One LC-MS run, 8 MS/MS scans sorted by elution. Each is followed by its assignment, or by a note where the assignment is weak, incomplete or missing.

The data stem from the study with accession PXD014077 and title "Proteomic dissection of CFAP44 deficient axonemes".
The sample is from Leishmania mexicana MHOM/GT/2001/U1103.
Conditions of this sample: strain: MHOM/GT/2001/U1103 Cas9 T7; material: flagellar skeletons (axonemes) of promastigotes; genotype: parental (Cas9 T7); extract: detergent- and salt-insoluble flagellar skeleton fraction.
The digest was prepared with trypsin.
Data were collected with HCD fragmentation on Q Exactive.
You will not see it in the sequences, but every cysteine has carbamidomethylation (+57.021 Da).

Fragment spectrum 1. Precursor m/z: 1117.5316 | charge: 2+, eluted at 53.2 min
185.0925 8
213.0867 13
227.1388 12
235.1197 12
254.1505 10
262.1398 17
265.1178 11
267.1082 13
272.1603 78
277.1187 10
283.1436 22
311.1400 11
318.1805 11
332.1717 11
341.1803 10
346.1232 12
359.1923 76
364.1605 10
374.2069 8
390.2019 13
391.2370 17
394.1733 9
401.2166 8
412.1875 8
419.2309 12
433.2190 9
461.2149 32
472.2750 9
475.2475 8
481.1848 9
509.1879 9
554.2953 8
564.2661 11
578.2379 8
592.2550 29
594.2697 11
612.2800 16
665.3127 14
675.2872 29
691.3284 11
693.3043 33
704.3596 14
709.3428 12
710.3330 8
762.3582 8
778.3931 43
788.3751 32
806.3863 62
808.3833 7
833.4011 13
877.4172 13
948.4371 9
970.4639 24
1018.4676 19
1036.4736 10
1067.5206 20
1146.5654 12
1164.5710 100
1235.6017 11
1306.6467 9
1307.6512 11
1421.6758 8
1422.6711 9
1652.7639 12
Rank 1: TGLFYTEDAAPPHEMTLPDK picked at isotope +1
ID confidence: confident, 99%
Formula: C100H149N23O33S
Intensity explained: 56%
Backbone bonds with an ion: 13 of 19
Measured neutral mass: 2233.049 Da (M+1 peak)
Interpreted peaks: b3-H2O 254.1505, y2 262.1398, b3 272.1603, int. GLF 318.1805, int. PPH 332.1717, y3-H2O 341.1803, int. TED 346.1232, y3 359.1923, int. PHE 364.1605, a4 391.2370, int. FYT-H2O 394.1733, b4-H2O 401.2166, int. FYT 412.1875, b4 419.2309, int. PPHE 461.2149, y4 472.2750, int. YTED 509.1879, int. PPHEM 592.2550, int. PPHEMT 693.3043, y6 704.3596, y7 833.4011, y8 970.4639, y9 1067.5206, y10-H2O 1146.5654, y10 1164.5710, y11 1235.6017, y12 1306.6467, y12+i 1307.6512, y13 1421.6758, y13+i 1422.6711

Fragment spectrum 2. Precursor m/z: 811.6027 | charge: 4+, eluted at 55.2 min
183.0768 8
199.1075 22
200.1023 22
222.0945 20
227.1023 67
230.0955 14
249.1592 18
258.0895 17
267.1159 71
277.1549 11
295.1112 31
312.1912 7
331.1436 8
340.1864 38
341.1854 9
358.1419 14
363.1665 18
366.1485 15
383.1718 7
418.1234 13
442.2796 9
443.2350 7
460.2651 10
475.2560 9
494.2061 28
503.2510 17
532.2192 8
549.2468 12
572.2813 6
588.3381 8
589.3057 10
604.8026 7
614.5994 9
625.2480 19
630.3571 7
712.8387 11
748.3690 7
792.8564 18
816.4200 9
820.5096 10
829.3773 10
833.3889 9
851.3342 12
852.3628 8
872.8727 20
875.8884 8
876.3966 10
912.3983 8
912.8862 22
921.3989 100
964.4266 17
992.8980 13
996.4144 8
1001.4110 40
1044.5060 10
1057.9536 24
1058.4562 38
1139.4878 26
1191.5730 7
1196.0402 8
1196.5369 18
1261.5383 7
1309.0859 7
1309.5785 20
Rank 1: MYAQMPEIYLCPCCSEFSKQEERER picked at isotope +2
ID confidence: confident, 99%
Formula: C136H209N37O45S5
Intensity explained: 83%
Backbone bonds with an ion: 15 of 24
Measured neutral mass: 3242.382 Da (M+2 peak)
Interpreted peaks: int. PE-CO 199.1075, int. AQ 200.1023, int. PE 227.1023, int. CP-CO 230.0955, int. IY-CO 249.1592, int. CP 258.0895, a2 267.1159, int. IY 277.1549, b2 295.1112, int. AQM 331.1436, int. PEI 340.1864, int. MPE 358.1419, int. YAQ 363.1665, b3 366.1485, int. CPC 418.1234, y3-NH3 443.2350, y3 460.2651, b4 494.2061, int. PEIY 503.2510, y4-NH3 572.2813, y4 589.3057, y9²⁺ 604.8026, y14³⁺ 614.5994, b5 625.2480, y11²⁺ 712.8387, y12²⁺ 792.8564, y6-NH3 829.3773, y13²⁺ 872.8727, y14-H2O²⁺ 912.3983, y14-NH3²⁺ 912.8862, y14²⁺ 921.3989, b8 964.4266, y15-NH3²⁺ 992.8980, y15²⁺ 1001.4110, y8-NH3 1044.5060, y16²⁺ 1057.9536, y16²⁺+i 1058.4562, y17²⁺ 1139.4878, y9-NH3 1191.5730, y18²⁺ 1196.0402, y18²⁺+i 1196.5369, y20²⁺ 1309.0859, y20²⁺+i 1309.5785

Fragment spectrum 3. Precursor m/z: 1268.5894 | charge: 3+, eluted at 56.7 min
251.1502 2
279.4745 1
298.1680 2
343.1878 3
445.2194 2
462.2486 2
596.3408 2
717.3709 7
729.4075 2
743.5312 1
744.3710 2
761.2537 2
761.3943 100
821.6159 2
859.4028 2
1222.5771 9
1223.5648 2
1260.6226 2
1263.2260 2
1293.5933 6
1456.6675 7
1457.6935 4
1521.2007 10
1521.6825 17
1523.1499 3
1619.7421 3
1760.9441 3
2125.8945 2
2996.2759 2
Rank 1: RWPRPSAPAEEAGTGLNTMCYYASTSADPTTWTR picked at isotope +2
ID confidence: probable, 85%
Formula: C164H245N47O54S2
Intensity explained: 74%
Backbone bonds with an ion: 9 of 33
Measured neutral mass: 3802.746 Da (M+2 peak)
Interpreted peaks: b2 343.1878, y3-NH3 445.2194, y3 462.2486, b4 596.3408, y6-NH3 744.3710, y6 761.3943, y7-NH3 859.4028, y11 1222.5771, b11-NH3 1260.6226, y12 1293.5933, y13 1456.6675, b28²⁺ 1521.2007, y14 1619.7421, y18 2125.8945

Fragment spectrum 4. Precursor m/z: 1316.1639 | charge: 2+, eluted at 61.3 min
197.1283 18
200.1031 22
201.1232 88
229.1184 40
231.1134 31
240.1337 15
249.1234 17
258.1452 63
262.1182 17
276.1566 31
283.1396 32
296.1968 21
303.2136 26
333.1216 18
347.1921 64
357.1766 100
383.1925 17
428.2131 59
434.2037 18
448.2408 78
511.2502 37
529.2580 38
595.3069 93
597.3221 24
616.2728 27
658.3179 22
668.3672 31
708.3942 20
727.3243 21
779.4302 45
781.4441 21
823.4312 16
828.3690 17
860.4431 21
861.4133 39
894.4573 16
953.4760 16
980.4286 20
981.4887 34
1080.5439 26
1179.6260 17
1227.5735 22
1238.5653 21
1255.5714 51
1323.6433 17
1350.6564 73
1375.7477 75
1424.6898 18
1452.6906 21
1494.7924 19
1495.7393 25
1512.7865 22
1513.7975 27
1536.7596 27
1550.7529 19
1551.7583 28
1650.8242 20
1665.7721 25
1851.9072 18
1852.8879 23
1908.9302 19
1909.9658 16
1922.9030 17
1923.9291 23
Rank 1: DIQATFNAQEHPVVVSDAIFTAEK picked at isotope +1
ID confidence: confident, 99%
Formula: C117H180N30O39
Intensity explained: 66%
Backbone bonds with an ion: 16 of 23
Measured neutral mass: 2630.313 Da (M+1 peak)
Interpreted peaks: int. PV 197.1283, int. QA 200.1031, a2 201.1232, b2 229.1184, int. TF-H2O 231.1134, int. TF 249.1234, y2-H2O 258.1452, int. FN 262.1182, y2 276.1566, int. PVV 296.1968, y3 347.1921, b3 357.1766, b4 428.2131, int. ATFN 434.2037, y4 448.2408, b5-H2O 511.2502, b5 529.2580, y5 595.3069, int. PVVVSD 597.3221, b6-H2O 658.3179, y6 708.3942, y7 779.4302, b8 861.4133, y8 894.4573, y9 981.4887, y10 1080.5439, y11 1179.6260, a11 1227.5735, b11 1255.5714, y13 1375.7477, y14-H2O 1494.7924, b14 1550.7529, b14+i 1551.7583, b17 1851.9072, b18 1922.9030

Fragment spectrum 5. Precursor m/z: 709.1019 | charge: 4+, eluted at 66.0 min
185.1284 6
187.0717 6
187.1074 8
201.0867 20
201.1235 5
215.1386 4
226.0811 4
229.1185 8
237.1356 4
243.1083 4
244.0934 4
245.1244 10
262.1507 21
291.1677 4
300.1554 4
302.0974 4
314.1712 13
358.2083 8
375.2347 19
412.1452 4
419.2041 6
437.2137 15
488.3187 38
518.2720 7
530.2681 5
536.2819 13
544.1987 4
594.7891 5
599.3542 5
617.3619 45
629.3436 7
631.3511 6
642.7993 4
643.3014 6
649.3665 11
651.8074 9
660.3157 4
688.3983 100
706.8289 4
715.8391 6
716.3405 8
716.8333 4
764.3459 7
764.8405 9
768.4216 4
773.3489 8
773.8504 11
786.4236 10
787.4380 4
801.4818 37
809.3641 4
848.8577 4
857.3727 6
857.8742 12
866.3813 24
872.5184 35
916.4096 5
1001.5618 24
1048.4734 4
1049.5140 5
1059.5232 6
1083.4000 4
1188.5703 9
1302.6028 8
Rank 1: EAVHVLHGSEENQDADVEAIAEILSR picked at isotope +2
ID confidence: confident, 99%
Formula: C119H191N35O45
Intensity explained: 90%
Backbone bonds with an ion: 20 of 25
Measured neutral mass: 2832.378 Da (M+2 peak)
Interpreted peaks: int. AI 185.1284, int. DA 187.0717, b2 201.0867, int. LS 201.1235, int. EN-H2O 226.0811, int. VE 229.1185, int. VH 237.1356, int. NQ 243.1083, int. EN 244.0934, y2-NH3 245.1244, y2 262.1507, b3 300.1554, int. DAD 302.0974, int. EAI 314.1712, y3-NH3 358.2083, y3 375.2347, b4-H2O 419.2041, b4 437.2137, y4 488.3187, b5-H2O 518.2720, b10²⁺ 530.2681, b5 536.2819, b11²⁺ 594.7891, y5-H2O 599.3542, y5 617.3619, b6-H2O 631.3511, b12-H2O²⁺ 642.7993, b12-H2O²⁺+i 643.3014, b6 649.3665, b12²⁺ 651.8074, y6 688.3983, b13-H2O²⁺ 706.8289, b13²⁺ 715.8391, b13²⁺+i 716.3405, b14-H2O²⁺ 764.3459, b14-NH3²⁺ 764.8405, b7-H2O 768.4216, b14²⁺ 773.3489, b14²⁺+i 773.8504, b7 786.4236, y7 801.4818, b16-H2O²⁺ 857.3727, b16-NH3²⁺ 857.8742, b16²⁺ 866.3813, y8 872.5184, y9 1001.5618, b10 1059.5232, b11 1188.5703, b12 1302.6028

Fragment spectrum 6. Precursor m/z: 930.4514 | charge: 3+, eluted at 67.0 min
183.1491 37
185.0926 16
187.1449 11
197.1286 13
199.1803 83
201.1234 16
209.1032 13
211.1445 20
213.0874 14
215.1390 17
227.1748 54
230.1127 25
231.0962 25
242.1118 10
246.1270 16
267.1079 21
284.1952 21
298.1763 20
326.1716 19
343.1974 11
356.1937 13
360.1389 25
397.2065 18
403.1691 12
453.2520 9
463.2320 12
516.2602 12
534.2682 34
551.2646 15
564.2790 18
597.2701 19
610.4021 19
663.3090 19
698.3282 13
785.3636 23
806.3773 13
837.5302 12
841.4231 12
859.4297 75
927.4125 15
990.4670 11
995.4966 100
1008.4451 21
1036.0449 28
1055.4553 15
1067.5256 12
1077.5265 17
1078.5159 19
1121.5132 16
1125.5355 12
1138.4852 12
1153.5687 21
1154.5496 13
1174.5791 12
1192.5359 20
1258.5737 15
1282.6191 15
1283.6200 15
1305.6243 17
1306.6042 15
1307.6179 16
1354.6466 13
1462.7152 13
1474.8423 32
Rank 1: ILTEEMVEHAQTVLDSMPVEHSYK picked at isotope +3
ID confidence: likely, 80%
Could also be: ILTEEMVEHAQ(deam)TVLDSMPVEHSYK picked at isotope +2 (unlikely, 10%)
Measured neutral mass: 2788.332 Da (M+3 peak)
Interpreted peaks (best match): a2 199.1803, b2 227.1748, int. PVE 326.1716, int. TEE 360.1389, y3 397.2065, int. PVEH 463.2320, y4-H2O 516.2602, y4 534.2682, y5 663.3090, y7-H2O 841.4231, y7 859.4297, y8 990.4670, b10 1153.5687, y10 1192.5359, y11 1305.6243

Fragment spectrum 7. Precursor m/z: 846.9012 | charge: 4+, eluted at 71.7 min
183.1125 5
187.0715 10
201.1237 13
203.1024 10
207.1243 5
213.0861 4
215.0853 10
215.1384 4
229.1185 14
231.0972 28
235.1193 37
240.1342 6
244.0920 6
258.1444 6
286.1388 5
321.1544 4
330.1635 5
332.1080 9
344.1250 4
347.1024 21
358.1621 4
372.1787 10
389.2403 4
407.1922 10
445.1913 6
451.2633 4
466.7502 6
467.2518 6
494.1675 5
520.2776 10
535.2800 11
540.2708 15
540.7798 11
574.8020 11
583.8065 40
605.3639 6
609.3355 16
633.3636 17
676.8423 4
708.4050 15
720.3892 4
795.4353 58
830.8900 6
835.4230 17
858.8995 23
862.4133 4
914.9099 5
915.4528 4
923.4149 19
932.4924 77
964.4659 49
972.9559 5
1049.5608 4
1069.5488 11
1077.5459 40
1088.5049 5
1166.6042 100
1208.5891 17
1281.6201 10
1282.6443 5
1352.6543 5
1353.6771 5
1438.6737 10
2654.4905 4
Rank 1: KYDLLSDELMTEVEGFCADPHHSVSALYR picked at isotope +2
ID confidence: confident, 99%
Formula: C148H224N38O49S2
Intensity explained: 91%
Backbone bonds with an ion: 21 of 28
Measured neutral mass: 3383.576 Da (M+2 peak)
Interpreted peaks: int. LS-H2O 183.1125, int. EG 187.0715, int. LS 201.1237, int. TE-CO 203.1024, int. PH-CO 207.1243, int. DP 213.0861, int. DL 229.1185, int. TE 231.0972, int. PH 235.1193, int. VSA-H2O 240.1342, int. VSA 258.1444, int. VEG 286.1388, y2-NH3 321.1544, int. TEV 330.1635, int. SDE 332.1080, int. CAD 347.1024, int. DEL 358.1621, int. PHH 372.1787, b3 407.1922, int. LSDE 445.1913, y3 451.2633, y8²⁺ 466.7502, y8²⁺+i 467.2518, int. EGFC 494.1675, b4 520.2776, y9²⁺ 535.2800, y10-H2O²⁺ 574.8020, y10²⁺ 583.8065, a5 605.3639, y5 609.3355, b5 633.3636, y12²⁺ 676.8423, y6 708.4050, b6 720.3892, y7 795.4353, b7 835.4230, y15²⁺ 858.8995, b15²⁺ 862.4133, y16-NH3²⁺ 914.9099, y8-NH3 915.4528, y16²⁺ 923.4149, y8 932.4924, b8 964.4659, y17²⁺ 972.9559, y9 1069.5488, b9 1077.5459, y10 1166.6042, b10 1208.5891, y11 1281.6201, y12 1352.6543, b12 1438.6737

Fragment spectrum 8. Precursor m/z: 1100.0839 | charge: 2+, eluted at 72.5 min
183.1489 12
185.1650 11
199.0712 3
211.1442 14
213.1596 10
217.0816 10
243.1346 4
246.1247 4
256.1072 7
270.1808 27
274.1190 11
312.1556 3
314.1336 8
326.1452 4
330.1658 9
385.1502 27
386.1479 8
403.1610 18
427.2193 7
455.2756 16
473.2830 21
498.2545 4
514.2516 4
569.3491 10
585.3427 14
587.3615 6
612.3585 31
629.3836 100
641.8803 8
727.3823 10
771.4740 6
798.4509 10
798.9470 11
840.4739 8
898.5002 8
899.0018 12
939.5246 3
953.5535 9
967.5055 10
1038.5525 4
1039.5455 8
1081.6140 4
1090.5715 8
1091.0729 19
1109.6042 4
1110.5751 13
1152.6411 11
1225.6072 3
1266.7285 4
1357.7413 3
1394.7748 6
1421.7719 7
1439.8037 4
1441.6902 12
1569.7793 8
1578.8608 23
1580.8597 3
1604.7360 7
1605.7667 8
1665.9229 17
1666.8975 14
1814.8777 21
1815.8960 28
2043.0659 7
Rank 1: WSEISPSELAQLLDGLQRR picked at isotope +1
ID confidence: probable, 90%
Formula: C96H156N28O31
Intensity explained: 58%
Backbone bonds with an ion: 6 of 18
Measured neutral mass: 2198.153 Da (M+1 peak)
Interpreted peaks: int. SE-H2O 199.0712, int. SE 217.0816, int. EI 243.1346, a2 246.1247, b2-H2O 256.1072, b2 274.1190, int. SEI-H2O 312.1556, int. PSE 314.1336, int. SEI 330.1658, b3-H2O 385.1502, b3 403.1610, int. EISP 427.2193, int. GLQR 455.2756, int. PSELA 498.2545, y10²⁺ 585.3427, y5-NH3 612.3585, y5 629.3836, y11²⁺ 641.8803, y6-NH3 727.3823, y14²⁺ 798.4509, y14²⁺+i 798.9470, y7-NH3 840.4739, y16²⁺ 898.5002, y16²⁺+i 899.0018, y8-NH3 953.5535, y9-NH3 1081.6140, precursor-H2O²⁺ 1090.5715, precursor-NH3²⁺ 1091.0729, y10-NH3 1152.6411, y12-NH3 1394.7748, b14 1569.7793, y14-NH3 1578.8608